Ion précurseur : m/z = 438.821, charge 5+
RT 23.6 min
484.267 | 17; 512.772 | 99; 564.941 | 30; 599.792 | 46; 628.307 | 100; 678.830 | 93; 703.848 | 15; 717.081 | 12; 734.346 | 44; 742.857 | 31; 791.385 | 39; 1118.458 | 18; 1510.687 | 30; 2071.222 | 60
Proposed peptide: VMIHQPQTGC[+71.0371]GGHVEDVRR 40%
Assigned peaks: 512.772 is y9++, 599.792 is y10++, 628.307 is y11++, 678.830 is y12++, 734.346 is y13-NH3++, 742.857 is y13++, 791.385 is y14++

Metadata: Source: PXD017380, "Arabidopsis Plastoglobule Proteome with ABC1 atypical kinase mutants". organism=Arabidopsis thaliana. Sample conditions: strain: Col-0; time: 2.5 weeks growth; medium: soil, 16 hour photoperiod. Proteolytic enzyme: trypsin. The experiment used Q Exactive as its mass spectrometer.